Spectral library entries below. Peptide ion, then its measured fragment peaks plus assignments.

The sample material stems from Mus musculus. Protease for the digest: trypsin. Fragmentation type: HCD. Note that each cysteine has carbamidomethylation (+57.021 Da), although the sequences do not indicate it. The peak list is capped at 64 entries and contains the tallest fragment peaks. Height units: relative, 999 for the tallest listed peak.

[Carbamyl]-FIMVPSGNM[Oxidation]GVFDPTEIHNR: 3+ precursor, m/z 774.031
100.45	16	?
104.05	32	imm M
110.07	21	imm H
120.08	133	imm F
129.10	20	?
148.12	17	?
159.09	23	?
163.09	203	a1
170.12	20	?
171.15	20	?
175.12	32	y1
185.09	21	int. PS
191.08	507	b1
203.12	62	?
221.13	18	?
245.13	62	int. IM
261.16	60	?
276.17	83	a2
289.16	54	y2
304.17	999	b2
356.16	30	int. PSGN
392.20	19	?
416.23	18	?
426.22	132	y3
434.23	21	?
435.21	288	b3
439.19	27	?
458.17	17	?
460.20	24	?
479.19	20	?
503.19	23	int. PSGNM[Oxidation]
539.31	108	y4
578.26	24	?
595.28	34	?
631.29	28	?
659.28	58	?
668.35	25	y5
769.40	20	y6
812.46	53	?
815.48	20	?
848.44	20	y7-18
849.42	21	y7-17
857.38	66	?
861.91	59	y16-64^2
866.45	805	y7
893.91	147	y16^2
921.38	137	?
959.53	26	?
981.37	20	?
981.47	108	y8
1128.54	271	y9
1227.62	50	y10
1284.64	110	y11
Assignment confidence: fairly high

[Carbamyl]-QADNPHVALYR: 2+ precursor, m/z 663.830
101.07	106	imm Q
110.07	215	imm H
129.07	58	?
129.10	106	?
133.06	57	?
136.08	85	imm Y
144.08	155	a1
155.08	50	?
172.07	490	b1
172.11	75	?
175.12	255	y1
198.09	103	?
200.10	27	?
207.12	79	int. PH-28
226.08	119	b2-17
230.08	31	int. DN
235.12	236	int. PH
243.11	129	b2
244.09	65	?
279.13	26	?
288.20	56	?
313.11	66	?
315.13	44	?
321.16	62	y2-17
338.18	94	y2
341.11	112	b3-17
358.14	26	b3
367.13	29	?
372.20	28	?
379.72	249	y6^2
411.16	31	?
428.25	337	y7^2
429.17	48	?
446.24	49	?
451.27	142	y3
455.15	27	b4-17
468.24	28	?
485.27	49	y8^2
518.31	26	int. PHVAL
522.30	601	y4
578.30	94	y10^2
621.37	633	y5
625.30	72	?
633.32	90	?
633.82	230	?
642.33	52	?
646.26	81	?
655.32	67	prec-17^2
672.24	51	?
689.26	61	b6-17
706.29	68	b6
742.38	59	?
743.38	88	?
758.43	363	y6
816.36	28	?
855.48	999	y7
893.48	79	?
952.52	75	?
953.52	119	?
969.53	285	y8
977.51	59	?
1084.55	230	y9
1155.59	217	y10
1166.56	53	?
Assignment confidence: fairly high

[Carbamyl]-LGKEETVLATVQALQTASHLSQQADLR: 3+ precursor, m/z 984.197
110.07	454	imm H
120.08	453	?
127.09	401	?
129.10	703	a1
130.09	139	?
136.08	134	?
147.11	166	?
157.10	126	b1
170.12	134	?
171.15	490	?
175.12	174	y1
178.05	136	?
185.13	119	int. LA
186.12	126	a2
212.04	116	?
228.13	125	int. VQ
288.20	999	y2
297.19	126	?
305.68	276	?
327.23	134	?
341.24	126	?
342.21	466	b3
400.22	113	int. ATVQ
454.23	115	b4-17
537.24	113	?
538.24	167	?
572.26	120	?
664.34	118	?
684.31	117	?
758.42	314	?
765.37	114	?
780.36	125	?
817.42	718	y7
878.43	404	?
883.96	160	y16^2
930.50	206	y8
932.48	199	?
962.49	443	?
975.48	151	?
1011.49	115	?
1019.54	454	y19^2
1022.49	177	?
1046.57	141	?
1067.57	490	y9
1068.52	412	?
1076.08	543	y20^2
1125.61	140	y21^2
1126.12	320	y21^2+i
1154.59	442	y10
1167.62	156	b11-17
1168.58	120	?
1170.56	127	?
1173.66	176	?
1181.60	128	?
1225.63	417	y11
1241.15	250	?
1282.67	163	?
1305.68	134	?
1326.67	636	y12
1430.75	172	?
1454.73	366	y13
1567.81	190	y14
1638.85	137	y15
1639.86	193	y15+i
Assignment confidence: fairly high

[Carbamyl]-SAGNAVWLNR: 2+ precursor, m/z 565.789
100.46	66	?
109.95	67	?
110.07	257	?
116.86	67	?
120.08	399	?
129.10	308	?
131.05	86	b1
131.08	83	?
136.08	270	?
158.09	91	y1-17
159.08	232	?
171.08	292	?
171.15	76	?
172.07	70	int. GN
175.12	356	y1
184.07	82	b2-18
219.08	333	?
226.33	93	?
226.34	85	?
228.67	77	?
234.15	115	?
243.11	149	int. AGN
247.07	88	?
259.10	76	b3
263.10	96	?
280.15	348	?
289.16	108	y2
307.16	102	?
308.17	108	?
330.11	88	?
402.25	213	y3
444.18	261	b5
540.93	75	?
588.32	999	y4
652.37	260	?
687.39	718	y5
758.43	447	y6
872.47	110	y7
884.45	95	?
912.47	96	y8-17
929.49	233	y8
987.55	96	?
1000.53	122	y9
Assignment confidence: fairly high

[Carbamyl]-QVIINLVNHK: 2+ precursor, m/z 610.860
110.07	107	imm H
113.41	130	?
120.08	759	?
129.03	143	?
133.06	585	?
144.08	167	a1
157.13	115	?
163.09	239	?
172.07	999	b1
175.12	133	?
185.17	185	?
228.13	131	?
235.11	533	?
262.12	367	?
263.10	661	?
271.14	676	b2
305.12	217	?
376.16	127	?
376.19	155	?
384.22	141	b3
398.22	154	y3
404.23	181	?
497.28	129	y4
517.31	410	?
630.40	126	?
724.41	391	y6
773.45	155	?
837.50	574	y7
844.49	164	?
845.49	519	?
849.38	169	?
Assignment confidence: fairly high